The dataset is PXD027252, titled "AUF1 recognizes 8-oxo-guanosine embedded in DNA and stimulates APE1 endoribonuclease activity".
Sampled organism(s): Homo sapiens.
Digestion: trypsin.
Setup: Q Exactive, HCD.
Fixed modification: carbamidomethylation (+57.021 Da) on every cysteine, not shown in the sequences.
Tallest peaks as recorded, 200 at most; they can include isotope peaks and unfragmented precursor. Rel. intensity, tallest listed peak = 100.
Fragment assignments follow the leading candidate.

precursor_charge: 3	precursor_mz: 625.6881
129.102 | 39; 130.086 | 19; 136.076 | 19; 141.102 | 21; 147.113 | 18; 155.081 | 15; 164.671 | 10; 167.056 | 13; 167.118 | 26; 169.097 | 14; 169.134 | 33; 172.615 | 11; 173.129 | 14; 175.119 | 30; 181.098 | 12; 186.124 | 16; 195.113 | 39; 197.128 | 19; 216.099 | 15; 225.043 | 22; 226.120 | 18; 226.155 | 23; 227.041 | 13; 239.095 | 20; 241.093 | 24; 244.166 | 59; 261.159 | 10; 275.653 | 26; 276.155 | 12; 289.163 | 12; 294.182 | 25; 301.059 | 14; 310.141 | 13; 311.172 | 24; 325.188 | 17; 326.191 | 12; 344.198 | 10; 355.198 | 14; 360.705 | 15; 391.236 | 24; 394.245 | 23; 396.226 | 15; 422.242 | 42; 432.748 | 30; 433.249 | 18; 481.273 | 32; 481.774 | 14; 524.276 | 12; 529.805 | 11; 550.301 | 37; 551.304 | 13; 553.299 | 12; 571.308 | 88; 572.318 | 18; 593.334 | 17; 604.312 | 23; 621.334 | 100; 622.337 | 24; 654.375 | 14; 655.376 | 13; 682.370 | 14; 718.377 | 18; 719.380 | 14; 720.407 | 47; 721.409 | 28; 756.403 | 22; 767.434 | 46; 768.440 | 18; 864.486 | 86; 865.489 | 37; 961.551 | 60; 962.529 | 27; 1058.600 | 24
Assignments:
* 147.113 = y(1)
* 244.166 = y(2)
* 571.308 = y(5)
* 767.434 = y(7)
* 864.486 = y(8)
* 432.748 = y(8)++
* 961.551 = y(9)
* 481.273 = y(9)++
* 1058.600 = y(10)
* 529.805 = y(10)++
* 593.334 = y(18)+++
* 169.097 = b(2)
* 226.120 = b(3)
* 422.242 = b(5)
* 550.301 = b(6)
* 621.334 = b(7)
* 720.407 = b(8)
* 129.102 = y(1)-H2O
* 130.086 = y(1)-NH3
* 226.155 = y(2)-H2O
* 355.198 = y(3)-H2O
* 553.299 = y(5)-H2O
* 654.375 = y(13)-H2O++
* 604.312 = b(7)-NH3
* 141.102 = a(2)
* 394.245 = a(5)
* 155.081 = int GP
* 167.118 = int PP-CO
* 169.134 = int PV-CO
* 195.113 = int PP
* 197.128 = int PV
* 294.182 = int VPP
* 325.188 = int PVQ
* 391.236 = int VPPP
* 396.226 = int PVQA
* 524.276 = int PVPTE
* 433.249 = y(8)++ isotope
* 481.774 = y(9)++ isotope
* 551.304 = b(6) isotope
* 622.337 = b(7) isotope
* 721.409 = b(8) isotope
* 768.440 = y(7) isotope
* 865.489 = y(8) isotope
Call: PAGPVQAVPPPPPVPTEPK
Probability correct: 99%
Mods: none | Formula: C88H139N21O24 | Calculated monoisotopic mass: 1874.0302 Da | Error: +6.5 ppm | Order not shown by the fragments: P4-V5, P13-V14, P15-E17